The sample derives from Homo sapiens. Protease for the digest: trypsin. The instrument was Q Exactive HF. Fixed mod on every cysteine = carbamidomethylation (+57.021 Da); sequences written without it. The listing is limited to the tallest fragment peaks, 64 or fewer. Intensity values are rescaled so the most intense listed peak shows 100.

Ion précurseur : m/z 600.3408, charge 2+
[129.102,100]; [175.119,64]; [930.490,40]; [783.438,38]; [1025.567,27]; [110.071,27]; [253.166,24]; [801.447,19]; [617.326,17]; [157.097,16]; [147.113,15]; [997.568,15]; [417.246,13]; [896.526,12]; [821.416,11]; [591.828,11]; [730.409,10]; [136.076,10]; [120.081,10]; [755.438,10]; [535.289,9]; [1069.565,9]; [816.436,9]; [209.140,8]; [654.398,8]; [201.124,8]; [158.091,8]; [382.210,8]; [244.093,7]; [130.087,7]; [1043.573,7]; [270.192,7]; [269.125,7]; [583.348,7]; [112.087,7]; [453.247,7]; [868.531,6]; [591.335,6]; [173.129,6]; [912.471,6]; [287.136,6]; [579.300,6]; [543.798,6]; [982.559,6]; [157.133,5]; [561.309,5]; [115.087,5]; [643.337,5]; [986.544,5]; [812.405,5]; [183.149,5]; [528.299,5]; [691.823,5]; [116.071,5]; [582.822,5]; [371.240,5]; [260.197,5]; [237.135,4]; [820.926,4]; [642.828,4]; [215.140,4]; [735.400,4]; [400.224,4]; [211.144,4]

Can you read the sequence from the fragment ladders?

The precursor has m/z 600.3408 and charge 2+, which gives a neutral mass of 1198.667 Da.

y series, read from the C-terminus, beginning at water plus a proton (19.018):
y1 175.119: +156.101 = R
y3 417.246: +242.127 = a mass that would fit E + L/I, or K + N
y5 617.326: +200.080 = a mass that would fit A + E
y6 730.409: +113.083 = L/I
y7 801.447: +71.038 = A
y8 930.490: +129.043 = E
MH+ minus the last y ion: 269.18 = a mass that would fit L/I + R

The b-ion series, read from the N-terminus, with a start of 1.007 (one proton):
b2 270.192: +269.185 = a mass that would fit L/I + R
b? 654.398: +384.206 = a stretch of undetermined residues
b? 783.438: +129.040 = E
b? 896.526: +113.088 = L/I
b? 1025.567: +129.041 = E
MH+ less water exceeds the last b ion by 156.10, corresponding to R

From b 654.398, y 617.326 and the neutral mass: 71.04 = A

So far the sequence reads (269.185 Da)EALAELER, with masses in place of the unread parts. Each L may be isoleucine.

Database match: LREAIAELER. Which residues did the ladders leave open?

The gap of 269.185 is LR, calculated 269.185.
Its calculated mass is 1198.667 Da, and the precursor gives 1198.667.

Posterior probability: 0.99
Assignments: 175.119: y1 +R; 417.246: y3 +LE; 617.326: y5 +AE; 730.409: y6 +I; 801.447: y7 +A; 930.490: y8 +E; 543.798: y9++ +R; 270.192: b2 +LR; 654.398: b6; 783.438: b7 +E; 896.526: b8 +L; 1025.567: b9 +E; 158.091: y1-NH3; 287.136: y2-NH3; 400.224: y3-NH3; 912.471: y8-H2O; 1069.565: y9-NH3; 535.289: y9-NH3++; 253.166: b2-NH3; 382.210: b3-NH3; 453.247: b4-NH3; 371.240: a3; 755.438: a7; 868.531: a8; 997.568: a9; 591.335: prec-H2O++; 591.828: prec-NH3++; 112.087: immonium R-NH3